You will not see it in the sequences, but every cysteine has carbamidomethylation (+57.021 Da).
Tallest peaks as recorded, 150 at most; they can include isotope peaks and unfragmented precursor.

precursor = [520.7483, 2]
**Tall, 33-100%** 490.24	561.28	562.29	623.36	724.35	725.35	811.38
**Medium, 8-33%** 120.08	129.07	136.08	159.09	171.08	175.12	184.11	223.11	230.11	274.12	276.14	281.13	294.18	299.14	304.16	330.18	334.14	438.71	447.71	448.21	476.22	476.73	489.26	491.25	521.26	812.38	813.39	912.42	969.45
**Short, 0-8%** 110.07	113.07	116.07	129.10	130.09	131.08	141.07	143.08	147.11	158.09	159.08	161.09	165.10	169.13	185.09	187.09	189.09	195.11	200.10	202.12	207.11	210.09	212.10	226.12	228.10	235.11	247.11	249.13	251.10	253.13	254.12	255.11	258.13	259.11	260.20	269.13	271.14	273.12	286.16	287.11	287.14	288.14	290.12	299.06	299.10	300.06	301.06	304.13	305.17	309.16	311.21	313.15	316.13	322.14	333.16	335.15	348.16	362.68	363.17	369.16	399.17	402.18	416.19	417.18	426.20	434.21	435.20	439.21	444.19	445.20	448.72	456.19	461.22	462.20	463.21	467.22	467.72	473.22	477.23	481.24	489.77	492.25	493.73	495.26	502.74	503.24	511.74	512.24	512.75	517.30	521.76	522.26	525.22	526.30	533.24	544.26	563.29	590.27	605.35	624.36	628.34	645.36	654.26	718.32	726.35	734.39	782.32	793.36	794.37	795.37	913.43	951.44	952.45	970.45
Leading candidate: AGTSYAWER
Match probability: 0.99
Theoretical neutral mass: 1039.4723 Da
Precursor error: +9.4 ppm
Matched intensity: 65%
Bonds covered: 8 of 8
Protein's organism: Homo sapiens
Precursor neutral mass: 1039.482 Da
Order not fixed by the main ion series: none
Fragment assignments: [(129.07, "b2"), (131.08, "internal-GT-CO"), (136.08, "Imm-Y"), (141.07, "internal-GT-H2O"), (158.09, "y1-NH3"), (159.08, "internal-GT"), (159.09, "Imm-W"), (161.09, "internal-TS-CO"), (171.08, "internal-TS-H2O"), (175.12, "y1"), (189.09, "internal-TS"), (202.12, "a3"), (207.11, "internal-YA-CO"), (212.10, "b3-H2O"), (223.11, "internal-SY-CO"), (230.11, "b3"), (235.11, "internal-YA"), (251.10, "internal-SY"), (258.13, "internal-AW"), (286.16, "y2-H2O"), (287.14, "y2-NH3"), (288.14, "internal-WE-CO"), (299.14, "b4-H2O"), (304.13, "internal-SYA-H2O"), (304.16, "y2"), (305.17, "y2 isotope"), (316.13, "internal-WE"), (322.14, "internal-SYA"), (362.68, "y5 2+"), (447.71, "y7-H2O 2+"), (448.21, "y7-H2O 2+ isotope"), (448.72, "y7-H2O 2+ 2nd isotope"), (462.20, "b5-H2O"), (463.21, "b5-H2O isotope"), (473.22, "y3-NH3"), (476.22, "y8-H2O 2+"), (476.73, "y8-H2O 2+ isotope"), (477.23, "y8-H2O 2+ 2nd isotope"), (490.24, "y3"), (491.25, "y3 isotope"), (492.25, "y3 2nd isotope"), (511.74, "precursor-H2O 2+"), (512.24, "precursor-H2O 2+ isotope"), (512.75, "precursor-H2O 2+ 2nd isotope"), (533.24, "b6-H2O"), (544.26, "y4-NH3"), (561.28, "y4"), (562.29, "y4 isotope"), (563.29, "y4 2nd isotope"), (724.35, "y5"), (725.35, "y5 isotope"), (726.35, "y5 2nd isotope"), (811.38, "y6"), (812.38, "y6 isotope"), (813.39, "y6 2nd isotope"), (912.42, "y7"), (913.43, "y7 isotope"), (951.44, "y8-H2O"), (952.45, "y8-H2O isotope"), (969.45, "y8"), (970.45, "y8 isotope")]

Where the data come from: Origin (species): Homo sapiens. Fragmented using HCD.